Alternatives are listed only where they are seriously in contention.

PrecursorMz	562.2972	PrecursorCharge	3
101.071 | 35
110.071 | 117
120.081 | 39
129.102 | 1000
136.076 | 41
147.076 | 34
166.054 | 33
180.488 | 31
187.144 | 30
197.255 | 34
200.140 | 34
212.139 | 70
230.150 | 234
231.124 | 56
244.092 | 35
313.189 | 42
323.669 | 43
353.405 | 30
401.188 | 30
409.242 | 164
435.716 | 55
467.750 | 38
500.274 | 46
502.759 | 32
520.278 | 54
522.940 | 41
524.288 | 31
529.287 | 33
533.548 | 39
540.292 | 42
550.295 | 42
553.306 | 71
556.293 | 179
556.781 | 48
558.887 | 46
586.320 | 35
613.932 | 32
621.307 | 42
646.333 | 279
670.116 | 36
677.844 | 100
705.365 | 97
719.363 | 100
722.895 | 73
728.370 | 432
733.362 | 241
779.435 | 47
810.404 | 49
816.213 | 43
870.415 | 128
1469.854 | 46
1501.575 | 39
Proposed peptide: TKTLENKHSPSTRW (99%)
Modified residues: none | Formula: C73H117N23O23 | Calculated mass: 1683.8693 Da | Precursor mass error: +0.3 ppm | Backbone bonds with an ion: 7 of 13 | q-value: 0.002 | Protein: Acyl-CoA synthetase short-chain family member 3, mitochondrial (ACSS3, Q9H6R3) | Residues: 91-104 | Species: Homo sapiens | Measured neutral mass: 1683.870 Da | Residues whose order the peaks leave open: T1-K2, N6-K7, P10-W14
Assignments:
728.370  y12(2+)
646.333  y5
733.362  y6
230.150  b2
556.293  prec-H2O(3+)
870.415  y7
110.071  immonium H
719.363  y12-H2O(2+)
677.844  y11(2+)
212.139  b2-H2O
435.716  y7(2+)
520.278  b9(2+)
556.781  y9(2+)
323.669  y5(2+)
621.307  y10(2+)
313.189  b3-H2O
467.750  b8-H2O(2+)
244.092  EN internal

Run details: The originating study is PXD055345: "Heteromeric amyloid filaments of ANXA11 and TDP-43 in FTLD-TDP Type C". Taxonomy: Homo sapiens. Conditions of this sample: material: prefrontal cortex, sarkosyl-insoluble filament extract; clinical group: FTLD-TDP type C; extract: sarkosyl-insoluble, chymotrypsin digest; fraction: 4. Digest: chymotrypsin. The instrument in this experiment was Q Exactive Plus; ions were fragmented by HCD.